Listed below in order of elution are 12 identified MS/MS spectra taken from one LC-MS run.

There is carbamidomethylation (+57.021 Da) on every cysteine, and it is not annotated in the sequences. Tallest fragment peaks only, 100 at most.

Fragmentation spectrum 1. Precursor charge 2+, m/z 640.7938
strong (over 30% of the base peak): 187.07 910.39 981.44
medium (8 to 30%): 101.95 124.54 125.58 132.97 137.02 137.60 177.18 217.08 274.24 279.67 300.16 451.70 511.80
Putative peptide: DAIASDNTQSMK - 0.90
Fragment matches: y9 (981.44), b2 (187.07), y8 (910.39), b3 (300.16)

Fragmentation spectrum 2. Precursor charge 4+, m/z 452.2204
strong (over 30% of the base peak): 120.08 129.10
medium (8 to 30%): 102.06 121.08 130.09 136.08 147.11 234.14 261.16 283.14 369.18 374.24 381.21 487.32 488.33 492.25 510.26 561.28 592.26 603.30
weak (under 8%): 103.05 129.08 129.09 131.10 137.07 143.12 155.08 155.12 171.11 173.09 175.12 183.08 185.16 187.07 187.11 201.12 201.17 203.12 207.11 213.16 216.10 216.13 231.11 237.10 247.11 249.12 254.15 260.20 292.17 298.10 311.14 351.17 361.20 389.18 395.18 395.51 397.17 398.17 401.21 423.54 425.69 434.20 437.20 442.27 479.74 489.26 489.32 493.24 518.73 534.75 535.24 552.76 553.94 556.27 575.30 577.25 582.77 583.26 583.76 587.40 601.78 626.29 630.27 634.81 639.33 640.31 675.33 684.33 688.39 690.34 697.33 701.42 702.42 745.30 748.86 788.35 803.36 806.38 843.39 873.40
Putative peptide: FYKEEEKNDIEFSK - 0.99
Fragment matches: F immonium (120.08), y1-H2O (129.10), Y immonium (136.08), y1 (147.11), y2 (234.14), E immonium (102.06), y4 (510.26), b9²⁺ (592.26), a2 (283.14), y3 (381.21), y4-H2O (492.25), y1-NH3 (130.09), y2-H2O (216.13), b9-H2O²⁺ 13C (583.76), b9-H2O²⁺ (583.26), internal YK (292.17), b2 (311.14), y11²⁺ (684.33), b8²⁺ (534.75), b5 (697.33), b9³⁺ (395.18)

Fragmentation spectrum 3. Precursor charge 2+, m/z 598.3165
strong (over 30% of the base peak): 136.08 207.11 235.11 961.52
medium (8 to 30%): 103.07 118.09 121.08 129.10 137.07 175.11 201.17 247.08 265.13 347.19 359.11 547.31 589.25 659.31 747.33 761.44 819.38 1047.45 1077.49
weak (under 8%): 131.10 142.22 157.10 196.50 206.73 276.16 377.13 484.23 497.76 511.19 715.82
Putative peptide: YAAETLSIAEK - 0.99
Fragment matches: Y immonium (136.08), a2 (207.11), b2 (235.11), y9 (961.52), y1-H2O (129.10), y7 (761.44), y3 (347.19), y5 (547.31), y2 (276.16)

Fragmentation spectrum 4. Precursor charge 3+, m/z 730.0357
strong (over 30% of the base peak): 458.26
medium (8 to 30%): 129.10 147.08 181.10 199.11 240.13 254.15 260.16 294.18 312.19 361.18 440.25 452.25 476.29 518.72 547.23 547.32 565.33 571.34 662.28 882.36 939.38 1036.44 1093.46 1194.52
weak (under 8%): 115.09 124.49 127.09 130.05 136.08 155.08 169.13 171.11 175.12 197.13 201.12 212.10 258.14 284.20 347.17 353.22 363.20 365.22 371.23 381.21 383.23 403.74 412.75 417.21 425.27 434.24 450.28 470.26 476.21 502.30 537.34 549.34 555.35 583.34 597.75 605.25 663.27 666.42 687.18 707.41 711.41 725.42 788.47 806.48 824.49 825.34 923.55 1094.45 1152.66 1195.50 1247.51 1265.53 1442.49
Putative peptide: EKPVIGTVVATGPGGYGEDGER - 0.99
Fragment matches: y10²⁺ (518.72), y10 (1036.44), y6 (662.28), b2-H2O (240.13), y11 (1093.46), y3²⁺ (181.10), y9 (939.38), y11²⁺ (547.23), y8 (882.36), y3 (361.18), y12 (1194.52), y13 (1265.53), y7 (825.34), b8 (824.49), internal GPG (212.10), b2 (258.14), b5-H2O (549.34), b9 (923.55), Y immonium (136.08), y4 (476.21), b8²⁺ (412.75), y12²⁺ (597.75), internal VIGT (371.23), y5 (605.25), b8-H2O (806.48), b12 (1152.66), y13-H2O (1247.51), b8-H2O²⁺ (403.74), y1 (175.12), b7 (725.42), b7-H2O (707.41)

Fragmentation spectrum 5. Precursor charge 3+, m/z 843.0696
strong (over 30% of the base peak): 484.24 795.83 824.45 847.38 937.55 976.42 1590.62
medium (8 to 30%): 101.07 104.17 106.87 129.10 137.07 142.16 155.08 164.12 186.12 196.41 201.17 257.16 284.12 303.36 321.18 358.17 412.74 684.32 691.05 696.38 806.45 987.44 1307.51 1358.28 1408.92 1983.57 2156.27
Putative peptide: GKAPITQQLPGESDEEYAEYSSK - 0.90
Fragment matches: y14²⁺ (795.83), b9 (937.55), y14 (1590.62), b8 (824.45), y4 (484.24), y7 (847.38), y8 (976.42), y1-H2O (129.10), internal PGE (284.12), y3 (321.18), y11 (1307.51), b2 (186.12), internal PG (155.08), y6 (684.32), b8²⁺ (412.74), b8-H2O (806.45), internal TQQ (358.17), b3 (257.16), Q immonium (101.07)

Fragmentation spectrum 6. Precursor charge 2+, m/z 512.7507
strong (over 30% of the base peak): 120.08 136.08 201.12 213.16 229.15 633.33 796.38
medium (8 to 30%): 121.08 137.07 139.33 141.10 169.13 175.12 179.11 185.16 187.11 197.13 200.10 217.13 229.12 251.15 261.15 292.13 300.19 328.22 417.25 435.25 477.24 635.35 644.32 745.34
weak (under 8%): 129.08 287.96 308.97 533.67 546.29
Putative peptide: DLYSEIER - 0.99
Fragment matches: a2 (201.12), Y immonium (136.08), y6 (796.38), y5 (633.33), b2 (229.12), y1 (175.12), y3 (417.25), y4 (546.29)

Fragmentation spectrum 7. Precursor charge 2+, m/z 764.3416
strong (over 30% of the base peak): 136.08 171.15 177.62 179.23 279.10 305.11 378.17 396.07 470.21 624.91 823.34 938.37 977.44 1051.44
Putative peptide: YDVVLDCVGECAK - 0.90
Fragment matches: b3 (378.17), y7 (823.34), y8 (938.37), b2 (279.10), Y immonium (136.08)

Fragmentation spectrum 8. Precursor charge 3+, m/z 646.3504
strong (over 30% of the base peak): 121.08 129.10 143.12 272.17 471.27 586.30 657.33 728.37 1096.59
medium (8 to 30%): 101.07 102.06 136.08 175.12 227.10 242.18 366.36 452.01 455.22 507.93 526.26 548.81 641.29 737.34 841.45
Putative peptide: LKPEEVASLELAADQAPR - 0.90
Fragment matches: y6 (657.33), y7 (728.37), y4 (471.27), b10 (1096.59), y2 (272.17), y5 (586.30), y8 (841.45), E immonium (102.06), b2 (242.18), internal PE (227.10), b10²⁺ (548.81), internal PEEV (455.22), y1 (175.12), Q immonium (101.07)

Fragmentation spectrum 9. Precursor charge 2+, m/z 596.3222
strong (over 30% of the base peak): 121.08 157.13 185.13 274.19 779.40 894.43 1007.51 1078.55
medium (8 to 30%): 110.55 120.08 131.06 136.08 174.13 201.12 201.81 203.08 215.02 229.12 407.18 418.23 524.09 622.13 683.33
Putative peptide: IAIDNLYDVR - 0.99
Fragment matches: y2 (274.19), b2 (185.13), a2 (157.13), y7 (894.43), y8 (1007.51), y9 (1078.55), y6 (779.40), Y immonium (136.08), internal ID-CO (201.12), internal ID (229.12)

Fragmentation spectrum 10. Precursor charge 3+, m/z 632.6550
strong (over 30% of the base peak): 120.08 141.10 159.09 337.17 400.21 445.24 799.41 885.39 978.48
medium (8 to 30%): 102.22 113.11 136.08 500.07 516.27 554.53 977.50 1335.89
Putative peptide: FQHPDPYIVPWAPGGSK - 0.90
Fragment matches: y8 (799.41), y5 (445.24), y8²⁺ (400.21), F immonium (120.08), b7 (885.39), W immonium (159.09), Y immonium (136.08), y6 (516.27)

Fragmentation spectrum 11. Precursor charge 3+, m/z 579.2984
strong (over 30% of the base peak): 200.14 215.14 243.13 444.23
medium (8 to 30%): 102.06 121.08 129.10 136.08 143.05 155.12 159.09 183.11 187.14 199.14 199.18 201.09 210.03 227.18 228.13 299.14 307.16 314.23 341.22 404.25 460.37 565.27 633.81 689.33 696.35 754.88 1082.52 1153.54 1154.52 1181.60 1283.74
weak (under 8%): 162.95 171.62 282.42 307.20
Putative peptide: NLIEIAEQEYEKEK - 0.99
Fragment matches: a2 (200.14), internal IE-CO (215.14), internal IE (243.13), b2 (228.13), y12²⁺ (754.88), Y immonium (136.08), y9 (1153.54), y10²⁺ (633.81), E immonium (102.06), y3 (404.25), y8 (1082.52), b3 (341.22), y11-H2O²⁺ (689.33), y5 (696.35), internal AE (201.09), y1-H2O (129.10), internal LI-CO (199.18), internal LI (227.18)

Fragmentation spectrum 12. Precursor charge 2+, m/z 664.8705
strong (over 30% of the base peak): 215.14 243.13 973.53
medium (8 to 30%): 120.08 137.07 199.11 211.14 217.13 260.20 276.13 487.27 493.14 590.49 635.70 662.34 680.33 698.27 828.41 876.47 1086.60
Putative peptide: IELPTLSEADLK - 0.90
Fragment matches: b2 (243.13), a2 (215.14), y9 (973.53), y10 (1086.60), y9²⁺ (487.27), y8 (876.47), internal PT (199.11), y2 (260.20), y6 (662.34), internal LP (211.14)

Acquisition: The biological source of the sample is Physcomitrium patens. Experimental condition: material: protonema; treatment: low light; mixed genotypes: wild type background (plastid roGFP2 sensor line) and gr1 knockout. The peptides come from proteins digested with trypsin. Spectra from Q Exactive, fragmentation method HCD.